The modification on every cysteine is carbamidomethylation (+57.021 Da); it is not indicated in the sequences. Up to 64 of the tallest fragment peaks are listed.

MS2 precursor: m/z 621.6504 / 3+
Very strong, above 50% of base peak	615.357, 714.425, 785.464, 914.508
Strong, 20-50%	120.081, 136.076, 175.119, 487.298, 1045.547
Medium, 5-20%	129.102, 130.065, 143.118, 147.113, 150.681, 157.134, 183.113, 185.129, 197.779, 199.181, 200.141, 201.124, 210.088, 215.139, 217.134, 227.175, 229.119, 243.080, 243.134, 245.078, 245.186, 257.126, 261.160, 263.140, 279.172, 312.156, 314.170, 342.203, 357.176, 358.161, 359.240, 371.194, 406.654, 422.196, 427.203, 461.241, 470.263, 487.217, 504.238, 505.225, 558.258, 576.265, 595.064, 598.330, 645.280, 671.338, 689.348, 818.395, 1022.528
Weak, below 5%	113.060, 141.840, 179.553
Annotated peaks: y5+ at 615.357, y6+ at 714.425, y7+ at 785.464, y8+ at 914.508, F immonium at 120.081, y4+ at 487.298, y9+ at 1045.547, y1+ at 175.119, b5+ at 576.265, int DI-CO at 201.124, int LE-CO at 215.139, b5-H2O+ at 558.258, y5-NH3+ at 598.330, b3+ at 358.161, y3+ at 359.240, int ALE at 314.170, b2+ at 245.078, b7+ at 818.395, b4-H2O+ at 487.217, int IF at 261.160, b6-H2O+ at 671.338, int AL at 185.129, int FALE at 461.241, int LE at 243.134, b4+ at 505.225, int DI at 229.119, b6+ at 689.348, int QQ at 257.126, int AL-CO at 157.134
Leading candidate: EDIFALEMEAVQQALR (confident)
Monoisotopic mass: 1861.9244 Da
Precursor error: +2.7 ppm
Intensity explained: 72%
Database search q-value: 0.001
Order not fixed by the main ion series: E1-D2, A14-L15

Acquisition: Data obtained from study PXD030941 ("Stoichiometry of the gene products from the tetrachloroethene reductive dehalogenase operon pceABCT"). Peptides were generated by digestion with trypsin. Analysis was carried out on Orbitrap Exploris 480.